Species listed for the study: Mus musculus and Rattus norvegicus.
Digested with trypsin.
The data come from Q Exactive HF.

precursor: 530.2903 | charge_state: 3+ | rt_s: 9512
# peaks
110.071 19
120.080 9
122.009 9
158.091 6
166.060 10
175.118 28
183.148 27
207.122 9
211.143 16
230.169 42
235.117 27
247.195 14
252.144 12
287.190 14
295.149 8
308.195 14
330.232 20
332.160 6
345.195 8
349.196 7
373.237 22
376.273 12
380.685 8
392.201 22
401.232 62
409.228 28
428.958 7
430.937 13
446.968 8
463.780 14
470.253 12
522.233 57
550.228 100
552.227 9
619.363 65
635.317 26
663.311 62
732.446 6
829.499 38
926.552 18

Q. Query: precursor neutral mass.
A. 1587.849 Da, found by subtracting 1.00728 from the m/z and multiplying the difference by 3.

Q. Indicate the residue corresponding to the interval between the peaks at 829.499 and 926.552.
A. Gap 97.053: proline (P), residue mass 97.053.

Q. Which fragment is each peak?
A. y_1 = 175.118, y_3 = 409.228, y_5 = 619.363, y_6 = 732.446, y_7 = 829.499, y_8 = 926.552, y_8²⁺ = 463.780, b_1 = 287.190, b_2 = 401.232, b_3 = 550.228, b_4 = 663.311, y_1-NH3 = 158.091, y_2-NH3 = 295.149, y_3-NH3 = 392.201, a_2 = 373.237, a_3 = 522.233, a_4 = 635.317, internal-LP-CO = 183.148, internal-PH-CO = 207.122, internal-LP = 211.143, internal-PH = 235.117, internal-LPP = 308.195, immonium H = 110.071, cleaved tag = 230.169

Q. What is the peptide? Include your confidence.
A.
1. [TMT6plex]-GNC[Methylthio]LPPLPLPHR, 99%

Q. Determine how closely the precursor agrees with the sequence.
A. Calc. m/z 530.2933, error -5.7 ppm.

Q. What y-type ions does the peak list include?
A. y1, y3, y5, y6, y7 and y8.